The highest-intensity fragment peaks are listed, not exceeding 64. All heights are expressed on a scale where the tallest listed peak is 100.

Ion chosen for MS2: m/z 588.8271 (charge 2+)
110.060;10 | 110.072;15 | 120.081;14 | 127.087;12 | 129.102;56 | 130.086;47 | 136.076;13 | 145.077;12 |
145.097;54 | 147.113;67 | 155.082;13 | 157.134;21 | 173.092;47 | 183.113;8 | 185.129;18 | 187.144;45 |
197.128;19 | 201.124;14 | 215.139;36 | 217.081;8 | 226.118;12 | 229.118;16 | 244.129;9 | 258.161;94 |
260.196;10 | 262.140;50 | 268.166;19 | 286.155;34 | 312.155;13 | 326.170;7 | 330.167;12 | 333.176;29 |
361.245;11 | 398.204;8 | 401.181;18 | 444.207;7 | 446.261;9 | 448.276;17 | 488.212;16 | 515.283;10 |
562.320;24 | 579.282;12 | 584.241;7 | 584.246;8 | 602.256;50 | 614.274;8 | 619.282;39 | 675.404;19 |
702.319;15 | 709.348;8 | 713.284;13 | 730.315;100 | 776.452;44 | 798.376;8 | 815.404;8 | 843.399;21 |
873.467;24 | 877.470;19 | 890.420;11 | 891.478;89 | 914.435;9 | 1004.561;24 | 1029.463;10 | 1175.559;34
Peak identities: 147.113 y1+; 260.196 y2+; 361.245 y3+; 448.276 y4+; 562.320 y5+; 675.404 y6+; 776.452 y7+; 891.478 y8+; 1004.561 y9+; 173.092 b2+; 129.102 y1-H2O+; 130.086 y1-NH3+; 873.467 y8-H2O+; 155.082 b2-H2O+; 268.166 b3-H2O+; 145.097 a2+; 312.155 int. TID-H2O; 330.167 int. TID; 444.207 int. DTLN
Candidate: ATIDTLNSTIK (0.99)
Calculated mass: 1175.6398 Da | Share of listed intensity explained: 39% | Bond coverage: 9 of 10 | Observed mass: 1175.640 Da

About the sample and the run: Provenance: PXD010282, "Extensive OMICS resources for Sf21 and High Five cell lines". Species in the dataset: Spodoptera frugiperda and Trichoplusia ni. The peptides result from digestion with trypsin. Fragment peaks have been charge-reduced to 1+ wherever their charge could be determined.